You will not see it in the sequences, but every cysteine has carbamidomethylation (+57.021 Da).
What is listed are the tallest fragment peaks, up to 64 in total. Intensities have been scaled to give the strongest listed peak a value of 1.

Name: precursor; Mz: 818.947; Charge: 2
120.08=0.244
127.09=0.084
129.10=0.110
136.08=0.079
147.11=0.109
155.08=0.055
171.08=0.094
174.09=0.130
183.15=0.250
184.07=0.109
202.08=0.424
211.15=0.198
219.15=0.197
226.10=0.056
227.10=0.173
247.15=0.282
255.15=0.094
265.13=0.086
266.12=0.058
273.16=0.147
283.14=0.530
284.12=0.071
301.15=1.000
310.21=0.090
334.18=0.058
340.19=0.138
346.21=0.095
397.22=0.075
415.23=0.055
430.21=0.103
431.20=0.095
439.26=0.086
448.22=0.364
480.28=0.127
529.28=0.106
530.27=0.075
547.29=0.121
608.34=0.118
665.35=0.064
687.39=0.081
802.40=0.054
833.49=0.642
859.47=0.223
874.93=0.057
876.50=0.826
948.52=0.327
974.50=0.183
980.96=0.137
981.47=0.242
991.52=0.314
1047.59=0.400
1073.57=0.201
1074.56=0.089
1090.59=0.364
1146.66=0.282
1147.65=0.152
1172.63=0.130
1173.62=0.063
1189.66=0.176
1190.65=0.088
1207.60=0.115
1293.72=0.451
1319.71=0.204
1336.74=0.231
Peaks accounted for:
120.08,immonium F
129.10,y1-H2O
147.11,y1
174.09,a2
184.07,b2-H2O
202.08,b2
219.15,internal-VF-CO
247.15,internal-VF
273.16,a3
283.14,b3-H2O
301.15,b3
334.18,internal-SVF
346.21,internal-VFV
397.22,internal-PK[+43.0058]Q
430.21,b4-H2O
431.20,b4-NH3
448.22,b4
480.28,y4
529.28,b5-H2O
530.27,b5-NH3
547.29,b5
608.34,y5
859.47,y7-NH3
876.50,y7
974.50,y8-NH3
991.52,y8
1073.57,y9-NH3
1090.59,y9
1172.63,y10-NH3
1189.66,y10
1319.71,y11-NH3
1336.74,y11
Peptide: NSVFVVDPK[+43.0058]QSFVK
Conf.: strong, 90%
Not ruled out: none
Calculated monoisotopic mass: 1635.8621 Da; Matched intensity: 60%; Bond coverage: 9 of 13

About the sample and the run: The study covers Anolis carolinensis and Pogona vitticeps. Tissue lysed in urea/thiourea/CHAPSO/DTT at 70 °C, homogenized, reduced, alkylated, SP3 bead cleanup, trypsin/LysC digestion, SPE; nano-LC Ultimate 3000 with Orbitrap Exploris 480 and FAIMS. Recorded for this sample: material: back skin. The proteins underwent trypsin digestion. Which instrument and fragmentation? Orbitrap Exploris 480 and HCD.